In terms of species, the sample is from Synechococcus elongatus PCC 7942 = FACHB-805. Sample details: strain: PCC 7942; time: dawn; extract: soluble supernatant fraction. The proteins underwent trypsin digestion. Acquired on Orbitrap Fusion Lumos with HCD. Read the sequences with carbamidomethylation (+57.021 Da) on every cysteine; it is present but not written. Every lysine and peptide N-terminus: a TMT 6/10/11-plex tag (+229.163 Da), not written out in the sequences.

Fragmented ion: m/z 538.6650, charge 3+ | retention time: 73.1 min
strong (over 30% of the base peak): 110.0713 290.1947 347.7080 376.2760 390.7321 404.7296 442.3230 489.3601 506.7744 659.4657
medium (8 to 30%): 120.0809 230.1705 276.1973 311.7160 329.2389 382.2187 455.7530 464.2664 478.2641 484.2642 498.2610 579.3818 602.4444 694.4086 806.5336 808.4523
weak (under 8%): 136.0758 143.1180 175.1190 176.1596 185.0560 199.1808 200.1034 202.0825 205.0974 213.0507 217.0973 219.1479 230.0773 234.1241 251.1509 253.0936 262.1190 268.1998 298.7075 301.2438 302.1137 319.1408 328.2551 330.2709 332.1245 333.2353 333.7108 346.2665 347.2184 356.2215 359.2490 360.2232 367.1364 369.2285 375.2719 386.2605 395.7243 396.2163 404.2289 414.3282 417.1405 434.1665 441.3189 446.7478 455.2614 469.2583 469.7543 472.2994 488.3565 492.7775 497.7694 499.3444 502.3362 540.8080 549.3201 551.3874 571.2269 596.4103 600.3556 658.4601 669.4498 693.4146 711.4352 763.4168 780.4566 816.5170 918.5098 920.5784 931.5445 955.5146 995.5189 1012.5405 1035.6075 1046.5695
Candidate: VLHDNFGIIK [0.99]
Mods: only the fixed ones
Calculated mass: 1612.9707 Da
Mass error: +1.6 ppm
Explained intensity: 78%
Bonds covered: 9 of 9
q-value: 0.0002
Measured neutral mass: 1612.973 Da
Order taken from the database: none
Fragment annotation:
| m/z | ion |
|---|---|
| 110.0713 | Imm-H |
| 120.0809 | Imm-F |
| 202.0825 | int. DN-CO |
| 205.0974 | int. FG |
| 230.0773 | int. DN |
| 230.1705 | whole tag |
| 234.1241 | int. NF-CO |
| 251.1509 | int. LH |
| 253.0936 | int. HD |
| 262.1190 | int. NF |
| 290.1947 | b3++ |
| 301.2438 | a1 |
| 319.1408 | int. NFG |
| 329.2389 | b1 |
| 347.7080 | b4++ |
| 359.2490 | y1-NH3 |
| 367.1364 | int. HDN |
| 376.2760 | y1 |
| 395.7243 | b5-H2O++ |
| 396.2163 | b5-NH3++ |
| 404.7296 | b5++ |
| 414.3282 | a2 |
| 434.1665 | int. DNFG |
| 442.3230 | b2 |
| 469.2583 | b6-H2O++ |
| 469.7543 | b6-NH3++ |
| 478.2641 | b6++ |
| 489.3601 | y2 |
| 497.7694 | b7-H2O++ |
| 498.2610 | b7-NH3++ |
| 506.7744 | b7++ |
| 551.3874 | a3 |
| 579.3818 | b3 |
| 602.4444 | y3 |
| 659.4657 | y4 |
| 694.4086 | b4 |
| 780.4566 | a5 |
| 806.5336 | y5 |
| 808.4523 | b5 |
| 920.5784 | y6 |
| 955.5146 | b6 |
| 995.5189 | b7-NH3 |
| 1012.5405 | b7 |
| 1035.6075 | y7 |